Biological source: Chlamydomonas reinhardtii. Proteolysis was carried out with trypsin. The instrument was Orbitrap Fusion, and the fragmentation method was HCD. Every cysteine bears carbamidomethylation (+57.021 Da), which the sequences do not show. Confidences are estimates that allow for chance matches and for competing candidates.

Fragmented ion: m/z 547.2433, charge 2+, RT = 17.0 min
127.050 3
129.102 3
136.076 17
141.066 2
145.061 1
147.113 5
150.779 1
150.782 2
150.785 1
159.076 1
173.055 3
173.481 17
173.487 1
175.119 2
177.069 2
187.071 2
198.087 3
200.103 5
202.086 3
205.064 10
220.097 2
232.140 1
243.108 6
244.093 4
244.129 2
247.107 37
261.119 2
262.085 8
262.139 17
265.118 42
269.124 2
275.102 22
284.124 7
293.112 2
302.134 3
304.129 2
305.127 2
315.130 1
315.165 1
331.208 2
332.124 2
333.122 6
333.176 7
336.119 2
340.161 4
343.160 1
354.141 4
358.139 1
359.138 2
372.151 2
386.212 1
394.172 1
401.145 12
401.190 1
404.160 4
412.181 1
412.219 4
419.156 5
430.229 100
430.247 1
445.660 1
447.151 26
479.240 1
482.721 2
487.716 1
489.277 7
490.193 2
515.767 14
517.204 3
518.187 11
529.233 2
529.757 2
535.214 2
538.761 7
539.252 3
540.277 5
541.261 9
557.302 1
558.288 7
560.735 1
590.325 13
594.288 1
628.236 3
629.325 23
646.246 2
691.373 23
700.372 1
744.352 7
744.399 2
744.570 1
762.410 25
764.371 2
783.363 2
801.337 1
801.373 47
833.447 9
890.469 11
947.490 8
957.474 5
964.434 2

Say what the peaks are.
y4 430.229 | y8 801.373 | a2 265.118 | b4-H2O 447.151 | y6 629.325 | b2-H2O 275.102 | immonium Y 136.076 | y2 262.139 | b5-H2O 518.187 | y5-NH3 541.261 | int(PAD) 284.124 | y7 744.352 | y5 558.288 | y3 333.176 | y5-H2O 540.277 | int(AQ) 200.103 | y1 147.113 | y4-H2O 412.219 | int(GDA) 244.093 | y1-H2O 129.102 | int(GD) 173.055 | b2 293.112 | y8-H2O 783.363 | b3-H2O 332.124 | int(YGD) 336.119 | int(GDAQ) 372.151 | y2-H2O 244.129 | b6-H2O 646.246 | y9++ 482.721 | y9 964.434 | int(DA) 187.071 | int(DAQ) 315.130 | y6++ 315.165 | y8++ 401.190 | int(DA-CO) 159.076 | int(GD-CO) 145.061 | int(DAQP) 412.181

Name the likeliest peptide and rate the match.
EYGDAQPADK
Match confidence: 0.99
Likely interfering peptide: M(ox)GGAATTGTVGR/2 at m/z 547.77, with y1 175.119 | b2 205.064 | y2 232.140 | b3 262.085 | y3 331.208 | b4 333.122 | b5 404.160 | y5 489.277 | y6 590.325 | y7 691.373 | y8 762.410 | y9 833.447 | y10 890.469 | y11 947.490